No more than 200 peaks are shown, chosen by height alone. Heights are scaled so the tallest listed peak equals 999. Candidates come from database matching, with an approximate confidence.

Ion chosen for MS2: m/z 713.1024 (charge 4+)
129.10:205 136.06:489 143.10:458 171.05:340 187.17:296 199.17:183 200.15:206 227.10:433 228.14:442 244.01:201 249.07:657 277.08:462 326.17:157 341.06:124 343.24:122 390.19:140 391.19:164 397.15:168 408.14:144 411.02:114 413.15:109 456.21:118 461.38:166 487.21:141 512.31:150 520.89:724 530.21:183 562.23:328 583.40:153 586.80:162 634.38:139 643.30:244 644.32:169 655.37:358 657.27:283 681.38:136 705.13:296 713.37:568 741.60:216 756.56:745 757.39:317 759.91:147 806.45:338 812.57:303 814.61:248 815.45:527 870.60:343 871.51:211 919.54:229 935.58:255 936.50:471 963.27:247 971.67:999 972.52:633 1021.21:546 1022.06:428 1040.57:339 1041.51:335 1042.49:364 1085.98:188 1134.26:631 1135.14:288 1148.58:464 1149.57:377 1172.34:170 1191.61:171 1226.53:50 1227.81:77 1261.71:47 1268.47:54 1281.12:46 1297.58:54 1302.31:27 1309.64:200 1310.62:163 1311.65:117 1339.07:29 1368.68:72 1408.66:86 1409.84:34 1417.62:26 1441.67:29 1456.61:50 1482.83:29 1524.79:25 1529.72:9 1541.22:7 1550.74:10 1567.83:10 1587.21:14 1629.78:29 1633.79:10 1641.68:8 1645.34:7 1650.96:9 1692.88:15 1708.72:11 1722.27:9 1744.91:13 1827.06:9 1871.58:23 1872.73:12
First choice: GLVQANPEVAMDCIVHMTQHITSAQR (prob. 99%)
Calculated mass: 2848.3782 Da
Mass error: +0.8 ppm
Share of listed intensity explained: 33%
Cleavages seen: 13 of 25
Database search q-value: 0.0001
Protein match: acetyl-CoA carboxylase (LOC108715603, A0A1L8HZX3)
Protein positions: 2385-2410
Residues the ladder does not order: G1-L2, V3-Q4, A5-N6, A10-M11, D12-I14, M17-Q19, H20-I21, S23-R26
Identified fragments: 971.67 -> y(17)++, 756.56 -> y(20)+++, 1134.26 -> y(20)++, 1021.21 -> y(18)++, 143.10 -> a(2)+, 655.37 -> y(11)++, 870.60 -> y(15)++, 171.05 -> b(2)+, 562.23 -> y(5)+, 812.57 -> y(7)+, 705.13 -> y(12)++, 657.27 -> y(6)-H2O+, 1309.64 -> y(11)+, 1085.98 -> y(19)++, 1172.34 -> y(10)+, 461.38 -> y(4)+, 1310.62 -> y(11)+ isotope, 586.80 -> y(10)++, 583.40 -> b(6)+, 681.38 -> y(18)+++, 1408.66 -> y(12)+, 1226.53 -> y(22)++, 1409.84 -> y(12)+ isotope, 1441.67 -> b(14)+

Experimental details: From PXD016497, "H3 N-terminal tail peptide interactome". Sample source (organism): Xenopus laevis. Sample conditions: material: egg extract; extract: biotinylated H3.3 N-terminal tail peptide pull-down, streptavidin beads. Proteins were digested with trypsin. The measurements used Orbitrap Fusion as the mass spectrometer and HCD for fragmentation. MS2 resolution: low (0.5 m/z tolerance).